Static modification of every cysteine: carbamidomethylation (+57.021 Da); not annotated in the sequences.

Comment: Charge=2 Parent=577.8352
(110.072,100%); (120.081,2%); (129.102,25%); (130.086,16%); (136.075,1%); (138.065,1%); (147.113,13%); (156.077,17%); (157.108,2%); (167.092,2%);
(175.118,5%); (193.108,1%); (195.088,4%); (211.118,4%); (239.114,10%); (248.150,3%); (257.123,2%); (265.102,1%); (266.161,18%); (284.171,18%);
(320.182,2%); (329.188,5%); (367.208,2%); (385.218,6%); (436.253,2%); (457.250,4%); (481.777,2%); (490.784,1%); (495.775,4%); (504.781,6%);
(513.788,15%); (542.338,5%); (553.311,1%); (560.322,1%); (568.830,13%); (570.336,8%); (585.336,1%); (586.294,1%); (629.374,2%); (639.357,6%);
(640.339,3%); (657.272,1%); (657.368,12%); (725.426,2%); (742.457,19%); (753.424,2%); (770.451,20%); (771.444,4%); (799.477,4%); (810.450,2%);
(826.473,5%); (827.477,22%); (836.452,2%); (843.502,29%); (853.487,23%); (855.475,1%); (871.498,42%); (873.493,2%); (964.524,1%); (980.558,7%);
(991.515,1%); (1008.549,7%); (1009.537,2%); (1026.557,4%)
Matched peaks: 147.11 -> y1+ +K | 284.17 -> y2+ +H | 385.22 -> y3+ +T | 585.34 -> y5+ +SL | 826.47 -> y7+ +QL | 329.19 -> b3+ +RAT | 457.25 -> b4+ +Q | 570.34 -> b5+ +L | 657.37 -> b6+ +S | 770.45 -> b7+ +L | 871.50 -> b8+ +T | 436.25 -> b8++ | 1008.55 -> b9+ +H | 504.78 -> b9++ | 129.10 -> y1-H2O+ | 130.09 -> y1-NH3+ | 266.16 -> y2-H2O+ | 367.21 -> y3-H2O+ | 980.56 -> y9-H2O+ | 490.78 -> y9-H2O++ | 211.12 -> b2-NH3+ | 553.31 -> b5-NH3+ | 639.36 -> b6-H2O+ | 640.34 -> b6-NH3+ | 320.18 -> b6-H2O++ | 753.42 -> b7-NH3+ | 853.49 -> b8-H2O+ | 495.78 -> b9-H2O++ | 542.34 -> a5+ | 629.37 -> a6+ | 742.46 -> a7+ | 843.50 -> a8+ | 568.83 -> parent-H2O++ | 239.11 -> TH internal | 110.07 -> Imm-H
Interpretation: RATQLSLTHK (prob. 0.99)
Modified residues: none; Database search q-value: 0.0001; From protein: Cytochrome b-c1 complex subunit 7 (qcr7, Q871K1); Protein positions: 72-81; Organism: Neurospora crassa; Neutral mass: 1153.656 Da; Order taken from the database: R1-T3

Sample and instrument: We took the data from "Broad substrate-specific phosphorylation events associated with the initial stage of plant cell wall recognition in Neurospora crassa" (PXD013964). Derived from Neurospora crassa. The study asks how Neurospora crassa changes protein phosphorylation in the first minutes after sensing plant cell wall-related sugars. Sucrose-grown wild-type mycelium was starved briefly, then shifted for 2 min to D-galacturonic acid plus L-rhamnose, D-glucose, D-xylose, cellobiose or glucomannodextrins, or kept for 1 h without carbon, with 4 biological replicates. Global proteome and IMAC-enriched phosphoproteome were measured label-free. Recorded for this sample: strain: FGSC 2489; genotype: wild type; medium: Vogel's salts, pre-grown on 2% sucrose; treatment: glucomannodextrins; dose: 2 mM; time: 2 minute. Proteolysis was carried out with trypsin. The instrument used was Q Exactive.